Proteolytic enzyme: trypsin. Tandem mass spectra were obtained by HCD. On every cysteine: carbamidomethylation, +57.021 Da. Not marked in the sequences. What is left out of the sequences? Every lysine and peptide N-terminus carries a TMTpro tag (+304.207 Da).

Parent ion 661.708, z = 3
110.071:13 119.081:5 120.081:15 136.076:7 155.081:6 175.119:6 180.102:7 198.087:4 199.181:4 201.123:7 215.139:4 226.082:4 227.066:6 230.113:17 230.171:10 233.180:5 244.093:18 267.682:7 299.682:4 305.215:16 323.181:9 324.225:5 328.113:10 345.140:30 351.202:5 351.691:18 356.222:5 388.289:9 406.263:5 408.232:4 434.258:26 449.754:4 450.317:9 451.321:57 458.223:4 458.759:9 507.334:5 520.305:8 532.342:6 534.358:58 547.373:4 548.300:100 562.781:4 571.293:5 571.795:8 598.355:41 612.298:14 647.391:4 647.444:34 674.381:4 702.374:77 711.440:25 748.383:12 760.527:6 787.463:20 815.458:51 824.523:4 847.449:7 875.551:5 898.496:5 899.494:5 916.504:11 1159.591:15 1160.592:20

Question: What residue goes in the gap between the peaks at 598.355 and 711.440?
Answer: A gap of 113.085 fits leucine or isoleucine (L/I), residue mass 113.084.

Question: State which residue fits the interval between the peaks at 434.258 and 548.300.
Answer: A gap of 114.042 fits asparagine (N), residue mass 114.043.

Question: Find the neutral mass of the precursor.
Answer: 1982.102 Da; that is (m/z − 1.00728) times 3.

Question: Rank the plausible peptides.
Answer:
* ENPGLTQDIIM(ox)K (prob. 0.99)

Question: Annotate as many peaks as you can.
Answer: 155.081 int. PG; 215.139 int. LT; 230.113 int. TQ; 244.093 int. QD; 267.682 y2-CH4SO(2+); 299.682 y2(2+); 305.215 intact tag; 324.225 y3-CH4SO(2+); 345.140 int. TQD; 356.222 y3(2+); 406.263 a1; 434.258 b1; 451.321 y1; 458.223 int. LTQD; 520.305 a2; 534.358 y2-CH4SO; 548.300 b2; 598.355 y2; 612.298 int. PGLTQD; 647.444 y3-CH4SO; 674.381 a4; 702.374 b4; 711.440 y3; 760.527 y4-CH4SO; 787.463 a5; 815.458 b5; 824.523 y4; 875.551 y5-CH4SO; 898.496 b6-H2O; 916.504 b6; 1159.591 b8; 1160.592 b8 M+1